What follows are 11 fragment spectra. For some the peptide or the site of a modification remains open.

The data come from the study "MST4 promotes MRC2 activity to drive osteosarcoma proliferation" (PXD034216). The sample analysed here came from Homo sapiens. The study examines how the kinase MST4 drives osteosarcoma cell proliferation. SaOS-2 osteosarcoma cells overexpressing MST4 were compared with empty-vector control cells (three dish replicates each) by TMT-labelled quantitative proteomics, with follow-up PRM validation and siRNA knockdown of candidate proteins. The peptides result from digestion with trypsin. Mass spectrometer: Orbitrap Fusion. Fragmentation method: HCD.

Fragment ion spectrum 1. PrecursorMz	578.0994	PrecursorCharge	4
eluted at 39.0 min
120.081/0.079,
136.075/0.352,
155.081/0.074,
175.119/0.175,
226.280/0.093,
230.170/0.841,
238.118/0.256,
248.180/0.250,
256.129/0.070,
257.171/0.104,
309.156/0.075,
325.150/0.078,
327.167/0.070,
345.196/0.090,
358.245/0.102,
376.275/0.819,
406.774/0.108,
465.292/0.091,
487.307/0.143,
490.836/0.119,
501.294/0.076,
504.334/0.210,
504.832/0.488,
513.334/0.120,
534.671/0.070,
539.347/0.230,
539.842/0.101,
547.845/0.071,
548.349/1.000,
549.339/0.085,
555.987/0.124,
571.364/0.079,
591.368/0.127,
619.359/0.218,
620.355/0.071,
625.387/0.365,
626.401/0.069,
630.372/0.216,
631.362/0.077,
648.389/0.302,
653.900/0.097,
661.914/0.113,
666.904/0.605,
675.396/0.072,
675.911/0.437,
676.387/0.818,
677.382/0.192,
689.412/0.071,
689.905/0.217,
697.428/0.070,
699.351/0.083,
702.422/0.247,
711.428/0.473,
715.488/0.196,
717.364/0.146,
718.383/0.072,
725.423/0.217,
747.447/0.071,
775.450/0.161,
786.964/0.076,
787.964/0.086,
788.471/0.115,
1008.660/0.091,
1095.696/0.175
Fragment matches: no ion series assigned
Call: unknown

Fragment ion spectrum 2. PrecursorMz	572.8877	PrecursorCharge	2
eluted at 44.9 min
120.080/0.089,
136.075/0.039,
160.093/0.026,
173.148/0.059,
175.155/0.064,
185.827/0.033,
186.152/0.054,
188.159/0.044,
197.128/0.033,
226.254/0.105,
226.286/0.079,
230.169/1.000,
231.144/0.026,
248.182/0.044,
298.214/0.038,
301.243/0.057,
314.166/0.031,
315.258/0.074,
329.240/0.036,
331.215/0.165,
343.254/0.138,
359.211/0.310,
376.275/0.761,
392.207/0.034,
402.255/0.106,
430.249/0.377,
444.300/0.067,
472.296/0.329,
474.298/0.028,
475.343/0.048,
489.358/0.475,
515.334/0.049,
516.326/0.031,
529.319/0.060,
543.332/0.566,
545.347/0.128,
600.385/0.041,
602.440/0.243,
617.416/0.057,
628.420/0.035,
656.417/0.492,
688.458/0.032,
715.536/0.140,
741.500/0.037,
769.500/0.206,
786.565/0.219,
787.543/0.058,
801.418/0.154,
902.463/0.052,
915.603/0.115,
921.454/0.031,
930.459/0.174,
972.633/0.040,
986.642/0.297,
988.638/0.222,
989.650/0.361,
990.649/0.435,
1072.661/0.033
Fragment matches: no ion series assigned
Call: unknown

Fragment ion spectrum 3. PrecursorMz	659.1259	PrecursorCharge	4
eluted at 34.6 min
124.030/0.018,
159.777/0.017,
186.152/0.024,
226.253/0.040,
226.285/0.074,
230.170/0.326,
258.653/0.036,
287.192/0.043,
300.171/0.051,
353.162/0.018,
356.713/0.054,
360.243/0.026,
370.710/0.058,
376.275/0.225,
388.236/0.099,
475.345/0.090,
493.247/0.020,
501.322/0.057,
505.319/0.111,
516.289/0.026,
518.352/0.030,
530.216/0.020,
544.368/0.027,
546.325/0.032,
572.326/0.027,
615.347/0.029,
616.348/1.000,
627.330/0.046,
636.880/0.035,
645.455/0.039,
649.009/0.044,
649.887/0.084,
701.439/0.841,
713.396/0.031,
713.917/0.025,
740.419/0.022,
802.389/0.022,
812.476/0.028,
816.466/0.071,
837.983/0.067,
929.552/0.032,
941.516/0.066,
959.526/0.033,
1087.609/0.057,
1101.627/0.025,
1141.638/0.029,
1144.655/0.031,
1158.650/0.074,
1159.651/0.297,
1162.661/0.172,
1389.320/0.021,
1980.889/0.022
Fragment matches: no ion series assigned
Call: not identified

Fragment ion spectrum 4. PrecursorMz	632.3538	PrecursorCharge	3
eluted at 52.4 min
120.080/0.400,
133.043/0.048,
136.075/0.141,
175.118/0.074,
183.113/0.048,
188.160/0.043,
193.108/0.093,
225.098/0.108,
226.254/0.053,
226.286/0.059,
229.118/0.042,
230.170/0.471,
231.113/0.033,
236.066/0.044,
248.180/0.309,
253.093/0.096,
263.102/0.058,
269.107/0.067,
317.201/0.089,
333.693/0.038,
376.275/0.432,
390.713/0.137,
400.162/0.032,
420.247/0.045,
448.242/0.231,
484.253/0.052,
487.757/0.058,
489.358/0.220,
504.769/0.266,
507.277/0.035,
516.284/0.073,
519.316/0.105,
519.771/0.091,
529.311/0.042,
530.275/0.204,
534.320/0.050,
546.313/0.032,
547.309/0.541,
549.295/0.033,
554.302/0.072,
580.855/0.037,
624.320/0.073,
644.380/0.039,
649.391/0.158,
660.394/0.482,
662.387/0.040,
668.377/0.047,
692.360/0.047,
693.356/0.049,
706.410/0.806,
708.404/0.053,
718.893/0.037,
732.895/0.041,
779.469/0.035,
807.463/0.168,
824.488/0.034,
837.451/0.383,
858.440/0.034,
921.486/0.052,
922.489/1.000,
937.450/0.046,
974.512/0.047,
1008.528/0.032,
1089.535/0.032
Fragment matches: no ion series assigned
Call: no confident match

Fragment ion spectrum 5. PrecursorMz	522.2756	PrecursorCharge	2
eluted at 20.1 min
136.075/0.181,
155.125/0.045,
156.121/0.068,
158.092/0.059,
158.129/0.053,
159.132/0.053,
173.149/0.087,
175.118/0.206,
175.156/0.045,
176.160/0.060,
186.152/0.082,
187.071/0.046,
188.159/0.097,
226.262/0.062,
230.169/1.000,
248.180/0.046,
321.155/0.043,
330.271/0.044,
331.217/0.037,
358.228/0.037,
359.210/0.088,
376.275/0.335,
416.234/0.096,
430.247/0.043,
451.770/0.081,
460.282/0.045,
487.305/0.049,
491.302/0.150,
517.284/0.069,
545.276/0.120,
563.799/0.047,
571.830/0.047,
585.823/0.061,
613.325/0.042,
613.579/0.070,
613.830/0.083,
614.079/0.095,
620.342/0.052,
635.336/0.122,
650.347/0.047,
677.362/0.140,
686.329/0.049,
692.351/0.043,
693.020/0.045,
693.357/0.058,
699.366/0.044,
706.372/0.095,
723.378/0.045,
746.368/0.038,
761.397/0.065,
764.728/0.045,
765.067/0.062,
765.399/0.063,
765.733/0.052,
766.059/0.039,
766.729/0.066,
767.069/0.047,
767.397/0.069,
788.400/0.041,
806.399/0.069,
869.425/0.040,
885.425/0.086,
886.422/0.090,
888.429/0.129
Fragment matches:
whole tag	230.169
y1	175.118
immonium Y	136.075
b4	635.336
b5	706.372
y1-17	158.092
y6	686.329
y2-17	321.155
b6	869.425
b1	358.228
Call: (tmt)-QGYGAYR (possible)

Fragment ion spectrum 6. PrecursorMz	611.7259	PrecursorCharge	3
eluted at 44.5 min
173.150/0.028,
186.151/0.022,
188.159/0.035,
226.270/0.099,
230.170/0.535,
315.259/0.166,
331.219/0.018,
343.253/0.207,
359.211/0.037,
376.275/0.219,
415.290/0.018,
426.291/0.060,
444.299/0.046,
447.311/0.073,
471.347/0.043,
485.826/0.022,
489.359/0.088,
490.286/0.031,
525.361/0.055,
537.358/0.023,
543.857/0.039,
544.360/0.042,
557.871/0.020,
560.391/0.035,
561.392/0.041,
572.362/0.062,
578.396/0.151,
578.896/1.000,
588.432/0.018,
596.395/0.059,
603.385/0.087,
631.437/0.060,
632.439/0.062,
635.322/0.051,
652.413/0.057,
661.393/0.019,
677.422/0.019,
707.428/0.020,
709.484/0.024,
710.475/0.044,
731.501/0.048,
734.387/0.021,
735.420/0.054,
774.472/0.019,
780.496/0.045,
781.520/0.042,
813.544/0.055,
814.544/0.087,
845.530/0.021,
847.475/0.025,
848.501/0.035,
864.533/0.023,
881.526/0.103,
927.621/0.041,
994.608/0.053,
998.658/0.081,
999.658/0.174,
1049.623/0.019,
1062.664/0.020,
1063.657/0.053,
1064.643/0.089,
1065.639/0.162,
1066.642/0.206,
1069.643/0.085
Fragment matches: no ion series assigned
Call: unknown

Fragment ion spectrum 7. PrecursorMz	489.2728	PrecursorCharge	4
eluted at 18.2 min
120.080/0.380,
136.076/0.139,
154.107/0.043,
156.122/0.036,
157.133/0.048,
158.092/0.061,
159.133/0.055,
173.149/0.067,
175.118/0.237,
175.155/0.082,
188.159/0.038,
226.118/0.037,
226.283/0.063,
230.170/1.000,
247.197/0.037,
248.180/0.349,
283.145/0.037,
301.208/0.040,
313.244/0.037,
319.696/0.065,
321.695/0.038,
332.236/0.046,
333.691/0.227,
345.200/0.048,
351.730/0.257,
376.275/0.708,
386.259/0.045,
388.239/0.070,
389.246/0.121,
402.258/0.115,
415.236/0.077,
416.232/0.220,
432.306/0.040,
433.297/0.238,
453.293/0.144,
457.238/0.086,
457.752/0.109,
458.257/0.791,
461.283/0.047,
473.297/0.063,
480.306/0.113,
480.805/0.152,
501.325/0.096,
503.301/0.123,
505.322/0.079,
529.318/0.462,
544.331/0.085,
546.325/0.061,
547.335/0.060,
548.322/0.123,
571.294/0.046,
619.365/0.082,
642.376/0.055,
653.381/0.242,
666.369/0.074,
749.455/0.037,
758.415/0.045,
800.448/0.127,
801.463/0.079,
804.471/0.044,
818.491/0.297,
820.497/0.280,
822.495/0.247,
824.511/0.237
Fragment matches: no ion series assigned
Call: unknown

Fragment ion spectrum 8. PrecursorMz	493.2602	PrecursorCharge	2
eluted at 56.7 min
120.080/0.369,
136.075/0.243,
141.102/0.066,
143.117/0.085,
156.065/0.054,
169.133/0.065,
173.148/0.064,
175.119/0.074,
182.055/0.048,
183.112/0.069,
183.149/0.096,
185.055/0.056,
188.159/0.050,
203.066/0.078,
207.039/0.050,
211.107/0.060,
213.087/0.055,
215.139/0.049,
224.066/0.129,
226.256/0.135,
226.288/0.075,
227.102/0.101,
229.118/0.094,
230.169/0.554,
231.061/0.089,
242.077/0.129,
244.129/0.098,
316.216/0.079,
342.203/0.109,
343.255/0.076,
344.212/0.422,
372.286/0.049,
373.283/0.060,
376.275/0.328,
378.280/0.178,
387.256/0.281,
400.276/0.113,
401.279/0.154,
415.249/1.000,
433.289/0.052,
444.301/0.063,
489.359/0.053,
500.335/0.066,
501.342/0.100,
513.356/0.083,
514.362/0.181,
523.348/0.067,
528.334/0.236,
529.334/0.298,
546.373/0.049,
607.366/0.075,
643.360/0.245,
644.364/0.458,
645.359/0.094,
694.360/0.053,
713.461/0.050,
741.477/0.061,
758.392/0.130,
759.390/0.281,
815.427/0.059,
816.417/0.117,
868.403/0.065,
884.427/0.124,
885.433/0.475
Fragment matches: no ion series assigned
Call: unknown

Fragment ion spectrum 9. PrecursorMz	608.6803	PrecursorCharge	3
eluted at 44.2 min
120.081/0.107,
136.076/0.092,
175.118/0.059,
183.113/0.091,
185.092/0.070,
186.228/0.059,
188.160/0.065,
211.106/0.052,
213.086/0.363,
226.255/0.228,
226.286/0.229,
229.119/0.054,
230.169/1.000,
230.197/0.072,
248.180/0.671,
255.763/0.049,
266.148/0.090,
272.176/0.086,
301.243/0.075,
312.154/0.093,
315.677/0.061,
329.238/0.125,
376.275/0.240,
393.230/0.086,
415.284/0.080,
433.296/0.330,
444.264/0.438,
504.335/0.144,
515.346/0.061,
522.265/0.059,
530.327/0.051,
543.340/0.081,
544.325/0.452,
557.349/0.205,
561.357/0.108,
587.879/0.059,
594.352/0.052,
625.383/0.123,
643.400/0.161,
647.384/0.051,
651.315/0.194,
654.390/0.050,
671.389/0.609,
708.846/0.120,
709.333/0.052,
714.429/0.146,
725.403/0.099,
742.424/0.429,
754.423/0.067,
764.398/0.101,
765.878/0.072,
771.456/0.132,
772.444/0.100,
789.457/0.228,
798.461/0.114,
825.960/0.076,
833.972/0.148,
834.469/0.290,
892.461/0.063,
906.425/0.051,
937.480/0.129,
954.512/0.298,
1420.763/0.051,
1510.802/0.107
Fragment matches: no ion series assigned
Call: unidentified

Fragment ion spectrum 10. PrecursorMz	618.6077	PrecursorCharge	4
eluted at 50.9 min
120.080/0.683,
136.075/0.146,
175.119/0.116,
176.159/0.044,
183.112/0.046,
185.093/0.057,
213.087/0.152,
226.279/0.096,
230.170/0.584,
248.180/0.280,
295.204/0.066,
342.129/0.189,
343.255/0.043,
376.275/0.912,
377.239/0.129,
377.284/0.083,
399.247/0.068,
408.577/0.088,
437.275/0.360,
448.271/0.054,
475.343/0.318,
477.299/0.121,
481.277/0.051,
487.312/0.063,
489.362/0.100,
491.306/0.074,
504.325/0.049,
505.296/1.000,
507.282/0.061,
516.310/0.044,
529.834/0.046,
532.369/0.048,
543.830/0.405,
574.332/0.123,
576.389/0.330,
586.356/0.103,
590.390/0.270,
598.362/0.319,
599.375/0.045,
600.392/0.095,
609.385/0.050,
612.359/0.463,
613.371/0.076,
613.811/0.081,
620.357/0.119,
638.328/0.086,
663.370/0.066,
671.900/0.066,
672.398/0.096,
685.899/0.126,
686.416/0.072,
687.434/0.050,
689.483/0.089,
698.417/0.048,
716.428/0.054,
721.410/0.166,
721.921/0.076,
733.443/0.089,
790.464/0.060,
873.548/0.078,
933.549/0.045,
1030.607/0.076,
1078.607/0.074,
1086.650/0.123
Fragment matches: no ion series assigned
Call: unidentified

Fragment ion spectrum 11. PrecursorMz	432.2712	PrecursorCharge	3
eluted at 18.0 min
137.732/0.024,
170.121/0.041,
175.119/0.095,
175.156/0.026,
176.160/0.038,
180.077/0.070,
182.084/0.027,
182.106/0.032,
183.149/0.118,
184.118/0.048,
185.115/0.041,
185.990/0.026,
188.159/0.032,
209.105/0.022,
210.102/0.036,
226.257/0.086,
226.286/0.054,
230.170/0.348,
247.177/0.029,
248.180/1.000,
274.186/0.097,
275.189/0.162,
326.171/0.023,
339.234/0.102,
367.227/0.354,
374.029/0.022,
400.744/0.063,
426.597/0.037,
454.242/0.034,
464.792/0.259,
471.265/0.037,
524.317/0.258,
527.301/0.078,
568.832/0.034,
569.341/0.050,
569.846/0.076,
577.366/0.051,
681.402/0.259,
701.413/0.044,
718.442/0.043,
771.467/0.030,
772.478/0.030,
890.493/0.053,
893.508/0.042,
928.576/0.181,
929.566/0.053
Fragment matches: no ion series assigned
Call: no peptide assigned